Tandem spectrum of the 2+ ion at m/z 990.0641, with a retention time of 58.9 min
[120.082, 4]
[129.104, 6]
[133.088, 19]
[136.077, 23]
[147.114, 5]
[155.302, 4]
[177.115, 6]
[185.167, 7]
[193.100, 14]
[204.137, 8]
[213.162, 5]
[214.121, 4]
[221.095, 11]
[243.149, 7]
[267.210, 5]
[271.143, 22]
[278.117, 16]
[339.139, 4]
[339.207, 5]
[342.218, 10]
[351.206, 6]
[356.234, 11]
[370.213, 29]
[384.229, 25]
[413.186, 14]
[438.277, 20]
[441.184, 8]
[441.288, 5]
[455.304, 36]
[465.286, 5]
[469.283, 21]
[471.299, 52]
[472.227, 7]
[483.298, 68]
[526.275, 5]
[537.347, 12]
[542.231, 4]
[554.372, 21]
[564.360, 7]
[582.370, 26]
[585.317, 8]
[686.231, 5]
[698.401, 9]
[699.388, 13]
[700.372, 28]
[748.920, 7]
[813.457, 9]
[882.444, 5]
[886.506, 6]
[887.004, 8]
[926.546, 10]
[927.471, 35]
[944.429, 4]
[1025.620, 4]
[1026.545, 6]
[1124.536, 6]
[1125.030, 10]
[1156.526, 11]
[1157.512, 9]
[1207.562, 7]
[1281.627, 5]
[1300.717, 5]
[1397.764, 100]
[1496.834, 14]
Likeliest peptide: VLGGGVVPGSMVLIGGDPGIGK
Conf.: 0.99
Error: +10.9 ppm | Explained intensity: 58% | Precursor neutral mass: 1978.114 Da | Residues the ladder does not order: V1-L2, G9-M11, G15-D17, P18-I20
Ion assignments:
- y1-H2O, 129.104
- y1, 147.114
- a2, 185.167
- y2, 204.137
- b2, 213.162
- internal-GGV, 214.121
- internal-GGGV, 271.143
- y4-H2O, 356.234
- b5, 384.229
- a6, 455.304
- b6-H2O, 465.286
- y5, 471.299
- internal-PGSMV, 472.227
- b6, 483.298
- a7, 554.372
- b7-H2O, 564.360
- b7, 582.370
- internal-PGSMVL, 585.317
- y15 2+, 699.388
- y8, 700.372
- y16 2+, 748.920
- y9, 813.457
- y10, 926.546
- y11, 1025.620
- y14, 1300.717
- y15, 1397.764
- y16, 1496.834

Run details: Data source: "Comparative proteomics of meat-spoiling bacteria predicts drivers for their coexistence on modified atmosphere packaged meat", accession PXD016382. The sample: material: bacterial cells; medium: meat simulation medium; time: exponential growth phase. Protease for the digest: trypsin. How were the spectra acquired? On Q Exactive HF-X, using HCD.